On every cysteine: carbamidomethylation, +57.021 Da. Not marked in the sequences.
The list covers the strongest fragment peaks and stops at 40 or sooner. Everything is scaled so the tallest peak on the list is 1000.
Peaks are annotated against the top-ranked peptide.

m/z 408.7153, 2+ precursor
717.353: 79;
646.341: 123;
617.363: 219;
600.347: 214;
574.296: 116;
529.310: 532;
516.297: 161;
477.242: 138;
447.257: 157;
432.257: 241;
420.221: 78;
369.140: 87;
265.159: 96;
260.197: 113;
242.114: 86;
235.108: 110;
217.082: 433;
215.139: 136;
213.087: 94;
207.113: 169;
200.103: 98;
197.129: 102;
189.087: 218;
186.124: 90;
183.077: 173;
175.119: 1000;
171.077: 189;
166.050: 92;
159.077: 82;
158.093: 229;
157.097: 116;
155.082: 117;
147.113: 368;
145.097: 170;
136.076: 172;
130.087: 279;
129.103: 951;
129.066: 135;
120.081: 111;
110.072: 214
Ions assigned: 175.12 (y1+ +R), 432.26 (y4+ +GSI), 529.31 (y5+ +P), 265.16 (y5++), 600.35 (y6+ +A), 217.08 (b2+ +TD), 158.09 (y1-NH3+), 189.09 (a2+), 242.11 (int. PGS)
Interpretation: TDAPGSIR 0.98
PTMs: none
Bonds covered: 4 of 7
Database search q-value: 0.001
Organism: Mus musculus
Measured neutral mass: 815.416 Da
Order not shown by the fragments: T1-D2, G5-I7

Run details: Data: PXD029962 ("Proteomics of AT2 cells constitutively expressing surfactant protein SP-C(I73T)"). Derived from Mus musculus. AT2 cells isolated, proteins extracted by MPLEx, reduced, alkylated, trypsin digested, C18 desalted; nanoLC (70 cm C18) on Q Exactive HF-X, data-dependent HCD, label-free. Sample details: strain: C57BL/6J; material: isolated lung alveolar type 2 cells; genotype: wild type (WT/CreERT). The protease used was trypsin. The method of fragmentation was HCD.